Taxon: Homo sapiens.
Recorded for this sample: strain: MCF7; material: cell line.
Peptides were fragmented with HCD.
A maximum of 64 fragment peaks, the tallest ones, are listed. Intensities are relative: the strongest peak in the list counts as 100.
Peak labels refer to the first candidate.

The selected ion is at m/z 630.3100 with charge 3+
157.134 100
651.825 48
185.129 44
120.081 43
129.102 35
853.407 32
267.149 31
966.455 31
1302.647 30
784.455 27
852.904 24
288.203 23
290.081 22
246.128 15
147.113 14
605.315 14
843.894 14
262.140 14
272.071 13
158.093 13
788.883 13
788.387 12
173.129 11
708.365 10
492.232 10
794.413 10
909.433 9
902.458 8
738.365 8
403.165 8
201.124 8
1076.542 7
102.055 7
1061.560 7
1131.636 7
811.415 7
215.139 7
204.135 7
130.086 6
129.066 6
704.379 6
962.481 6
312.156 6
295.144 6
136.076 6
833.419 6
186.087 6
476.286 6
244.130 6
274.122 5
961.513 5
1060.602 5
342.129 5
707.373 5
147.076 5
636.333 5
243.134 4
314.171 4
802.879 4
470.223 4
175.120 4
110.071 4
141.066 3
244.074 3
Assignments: 102.055 (immonium E), 129.102 (y1-18), 130.086 (y1-17), 147.113 (y1), 157.134 (a2), 185.129 (b2), 215.139 (internal LT), 243.134 (internal LE), 244.130 (y2-18), 246.128 (internal C[Carbamidomethyl]L-28), 262.140 (y2), 272.071 (internal EC[Carbamidomethyl]-18), 274.122 (internal C[Carbamidomethyl]L), 290.081 (internal EC[Carbamidomethyl]), 314.171 (b3), 342.129 (internal PED), 403.165 (internal LEC[Carbamidomethyl]), 470.223 (internal PEDK), 492.232 (y4), 605.315 (y5), 651.825 (y11^2), 704.379 (y6), 708.365 (y12^2), 788.387 (y13^2), 788.883 (y13^2 13C), 833.419 (y7), 843.894 (y14-18^2), 852.904 (y14^2), 853.407 (y14^2 13C), 909.433 (y15^2), 961.513 (y8), 1076.542 (y9), 1302.647 (y11)
Match: ALEC[Carbamidomethyl]LPEDKEVLTEDK - confident
Mods: carbamidomethylation on C4
Monoisotopic mass: 1887.9136 Da
Precursor error: -2.9 ppm
Intensity explained: 63%
Source protein: Ubiquitin-like modifier-activating enzyme 1 (UBA1, P22314)
Residues: 428-443
Organism: Homo sapiens